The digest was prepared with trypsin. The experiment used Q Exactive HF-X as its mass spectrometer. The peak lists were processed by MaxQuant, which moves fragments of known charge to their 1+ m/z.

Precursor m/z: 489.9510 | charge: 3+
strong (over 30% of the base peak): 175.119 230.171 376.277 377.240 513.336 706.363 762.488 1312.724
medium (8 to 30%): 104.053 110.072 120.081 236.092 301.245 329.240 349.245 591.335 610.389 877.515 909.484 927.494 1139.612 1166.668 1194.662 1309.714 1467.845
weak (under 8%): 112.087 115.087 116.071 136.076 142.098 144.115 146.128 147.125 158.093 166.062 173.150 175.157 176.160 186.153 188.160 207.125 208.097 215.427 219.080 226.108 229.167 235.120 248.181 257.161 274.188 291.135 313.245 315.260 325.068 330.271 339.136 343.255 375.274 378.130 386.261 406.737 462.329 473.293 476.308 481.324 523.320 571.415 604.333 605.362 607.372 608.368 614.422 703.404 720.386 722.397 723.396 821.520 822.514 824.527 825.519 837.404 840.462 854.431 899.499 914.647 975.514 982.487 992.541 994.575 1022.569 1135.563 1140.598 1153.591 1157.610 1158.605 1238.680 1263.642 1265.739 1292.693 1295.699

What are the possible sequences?
(tmt)-VFN(deam)DMK(tmt)VR, probability 0.99

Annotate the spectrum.
immonium M: 104.053
immonium R-NH3: 112.087
immonium F: 120.081
y(1)-NH3: 158.093
y(1): 175.119
whole tag: 230.171
y(2)-NH3: 257.161
y(2): 274.188
a(1): 301.245
b(1): 329.240
int(FN(deam)D): 378.130
b(2): 476.308
b(3): 591.335
int(DMK(tmt)): 604.333
y(3)-NH3: 614.422
int(DMK(tmt)V): 703.404
b(4): 706.363
y(4): 762.488
b(5): 837.404
y(5): 877.515
y(6)-NH3: 975.514
y(6): 992.541
y(7): 1139.612
a(6): 1166.668
b(6): 1194.662
prec: 1467.845

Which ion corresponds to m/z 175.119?
m/z 175.119 is assigned as y(1), that is, the last residue (R), charge 1+.

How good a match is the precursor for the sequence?
By calculation the m/z is 489.9513, which means an error of -0.6 ppm.

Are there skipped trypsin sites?
After K6; 1 in total.